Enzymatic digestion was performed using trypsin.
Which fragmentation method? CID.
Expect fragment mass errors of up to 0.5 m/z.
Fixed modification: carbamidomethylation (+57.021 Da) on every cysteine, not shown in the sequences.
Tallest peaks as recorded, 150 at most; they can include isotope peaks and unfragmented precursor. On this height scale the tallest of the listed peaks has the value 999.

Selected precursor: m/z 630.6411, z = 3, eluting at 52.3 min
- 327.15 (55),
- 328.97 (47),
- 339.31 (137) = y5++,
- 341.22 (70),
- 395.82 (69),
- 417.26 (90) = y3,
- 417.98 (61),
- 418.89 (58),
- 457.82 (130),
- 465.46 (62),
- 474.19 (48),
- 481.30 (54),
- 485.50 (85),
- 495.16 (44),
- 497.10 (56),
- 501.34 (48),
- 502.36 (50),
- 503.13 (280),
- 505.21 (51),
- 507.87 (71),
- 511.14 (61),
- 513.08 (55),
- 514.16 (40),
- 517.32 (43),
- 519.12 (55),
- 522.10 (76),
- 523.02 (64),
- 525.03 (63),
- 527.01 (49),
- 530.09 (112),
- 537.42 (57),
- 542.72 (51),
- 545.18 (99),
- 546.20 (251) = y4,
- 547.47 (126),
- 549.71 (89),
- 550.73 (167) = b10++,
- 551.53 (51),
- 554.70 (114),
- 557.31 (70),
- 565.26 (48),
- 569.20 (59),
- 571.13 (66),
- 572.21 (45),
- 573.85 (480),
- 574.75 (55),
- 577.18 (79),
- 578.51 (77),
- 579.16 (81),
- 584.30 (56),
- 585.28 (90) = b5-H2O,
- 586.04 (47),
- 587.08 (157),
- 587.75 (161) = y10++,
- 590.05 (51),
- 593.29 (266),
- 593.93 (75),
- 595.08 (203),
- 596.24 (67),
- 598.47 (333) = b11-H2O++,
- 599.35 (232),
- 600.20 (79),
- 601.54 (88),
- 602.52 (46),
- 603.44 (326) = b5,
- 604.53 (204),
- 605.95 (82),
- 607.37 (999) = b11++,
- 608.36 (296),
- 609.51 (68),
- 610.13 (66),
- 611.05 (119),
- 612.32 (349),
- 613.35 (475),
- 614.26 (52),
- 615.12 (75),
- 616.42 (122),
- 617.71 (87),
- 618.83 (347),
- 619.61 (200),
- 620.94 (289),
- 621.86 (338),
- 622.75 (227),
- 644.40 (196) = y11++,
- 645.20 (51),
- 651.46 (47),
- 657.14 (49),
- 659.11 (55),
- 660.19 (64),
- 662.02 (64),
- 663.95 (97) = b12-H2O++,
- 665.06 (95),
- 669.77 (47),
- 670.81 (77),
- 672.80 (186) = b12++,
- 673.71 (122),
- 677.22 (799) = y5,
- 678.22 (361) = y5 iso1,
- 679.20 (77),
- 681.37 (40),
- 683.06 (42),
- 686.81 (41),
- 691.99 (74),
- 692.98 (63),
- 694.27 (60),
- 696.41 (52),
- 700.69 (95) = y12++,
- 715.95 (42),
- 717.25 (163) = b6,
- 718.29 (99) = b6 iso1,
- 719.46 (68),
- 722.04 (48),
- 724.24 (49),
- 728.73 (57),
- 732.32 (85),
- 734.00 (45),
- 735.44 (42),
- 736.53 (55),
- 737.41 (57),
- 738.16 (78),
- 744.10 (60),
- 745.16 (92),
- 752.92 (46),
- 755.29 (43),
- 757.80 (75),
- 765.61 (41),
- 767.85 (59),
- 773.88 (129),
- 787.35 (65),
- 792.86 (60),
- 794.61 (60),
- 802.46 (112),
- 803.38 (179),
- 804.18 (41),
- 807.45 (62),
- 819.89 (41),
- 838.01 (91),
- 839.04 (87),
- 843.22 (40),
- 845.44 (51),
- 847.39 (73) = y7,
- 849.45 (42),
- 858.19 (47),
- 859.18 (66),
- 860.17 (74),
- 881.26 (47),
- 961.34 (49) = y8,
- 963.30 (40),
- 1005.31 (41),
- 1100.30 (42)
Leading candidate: KTMEINPDNGIMEELR
Estimated confidence: 99%
Elemental formula: C78H132N22O28S2; Monoisotopic mass: 1888.9023 Da; Error: -0.4 ppm; Share of listed intensity explained: 28%; Cleavages seen: 9 of 15; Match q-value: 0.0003; Measured neutral mass: 1888.901 Da; Stretches of unproven order: K1-E4, P7-D8, E14-R16